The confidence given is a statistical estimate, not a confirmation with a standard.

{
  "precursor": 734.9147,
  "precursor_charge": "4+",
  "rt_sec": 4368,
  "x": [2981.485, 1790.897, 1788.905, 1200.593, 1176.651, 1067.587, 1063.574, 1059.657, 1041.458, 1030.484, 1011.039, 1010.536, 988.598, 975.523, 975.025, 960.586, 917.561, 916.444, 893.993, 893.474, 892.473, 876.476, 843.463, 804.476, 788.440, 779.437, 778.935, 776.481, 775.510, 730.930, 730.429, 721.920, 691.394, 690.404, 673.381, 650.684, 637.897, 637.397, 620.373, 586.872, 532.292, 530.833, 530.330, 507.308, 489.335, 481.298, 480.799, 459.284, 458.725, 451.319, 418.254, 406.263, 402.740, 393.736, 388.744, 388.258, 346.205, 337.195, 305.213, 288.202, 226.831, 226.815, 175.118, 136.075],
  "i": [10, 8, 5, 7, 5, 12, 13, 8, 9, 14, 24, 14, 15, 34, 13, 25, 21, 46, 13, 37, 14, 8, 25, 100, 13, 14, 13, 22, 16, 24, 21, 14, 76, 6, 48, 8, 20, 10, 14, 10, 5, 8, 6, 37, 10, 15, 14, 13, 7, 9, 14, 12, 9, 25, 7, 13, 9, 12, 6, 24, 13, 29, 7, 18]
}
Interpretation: [TMTpro]-TTPSIIAYTQD[Dehydrated]GETLVGQPAK[TMTpro]R
Probability correct: 80%
Other contenders: [TMTpro]-TTPSIIAYT[Dehydrated]QDGETLVGQPAK[TMTpro]R (prob. 5%)
The site of the modification is ambiguous.
Peak annotations under the best match: imm(Y) at 136.075, y1 at 175.118, cleaved tag at 305.213, y4^2 at 388.258, b1 at 406.263, y6^2 at 480.799, y6^2+i at 481.298, b2 at 507.308, y7^2 at 530.330, y7^2+i at 530.833, y8^2 at 586.872, y9^2 at 637.397, b4-H2O at 673.381, b4 at 691.394, y11-NH3^2 at 721.920, y11^2 at 730.429, y11^2+i at 730.930, y4 at 775.510, a5 at 776.481, y12^2 at 778.935, y12^2+i at 779.437, b5 at 804.476, b6 at 917.561, y6 at 960.586, y15^2 at 975.025, b7 at 988.598, y16^2 at 1010.536, y16^2+i at 1011.039, y7 at 1059.657

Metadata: Proteins were digested with trypsin. The experiment used Orbitrap Fusion Lumos as its mass spectrometer.